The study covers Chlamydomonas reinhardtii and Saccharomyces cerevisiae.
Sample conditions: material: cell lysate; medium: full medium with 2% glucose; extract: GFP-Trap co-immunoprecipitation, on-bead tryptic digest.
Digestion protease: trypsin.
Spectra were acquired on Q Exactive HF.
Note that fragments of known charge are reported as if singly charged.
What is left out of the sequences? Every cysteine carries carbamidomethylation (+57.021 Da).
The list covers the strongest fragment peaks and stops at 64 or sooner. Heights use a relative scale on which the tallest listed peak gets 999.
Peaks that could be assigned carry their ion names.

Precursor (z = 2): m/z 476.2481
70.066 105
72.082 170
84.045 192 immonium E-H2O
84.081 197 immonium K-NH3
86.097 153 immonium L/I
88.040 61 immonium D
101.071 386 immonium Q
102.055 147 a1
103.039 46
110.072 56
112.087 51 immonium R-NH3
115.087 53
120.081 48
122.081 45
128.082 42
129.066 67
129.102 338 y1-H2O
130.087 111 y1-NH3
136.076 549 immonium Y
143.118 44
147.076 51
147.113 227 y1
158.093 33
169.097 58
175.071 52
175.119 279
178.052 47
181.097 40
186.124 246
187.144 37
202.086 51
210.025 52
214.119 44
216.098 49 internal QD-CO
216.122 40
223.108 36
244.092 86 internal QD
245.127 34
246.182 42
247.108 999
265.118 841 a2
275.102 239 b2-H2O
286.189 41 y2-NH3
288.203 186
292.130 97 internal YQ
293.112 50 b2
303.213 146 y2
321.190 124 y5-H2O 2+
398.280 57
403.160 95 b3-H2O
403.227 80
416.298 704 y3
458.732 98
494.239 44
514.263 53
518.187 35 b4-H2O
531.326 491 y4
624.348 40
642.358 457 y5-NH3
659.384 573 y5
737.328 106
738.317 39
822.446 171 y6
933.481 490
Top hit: EYQDLRK (prob. 0.99)
Mods: none
Formula: C41H66N12O14
Error: -0.5 ppm
Explained intensity: 62%
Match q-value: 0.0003
Taxon: Saccharomyces cerevisiae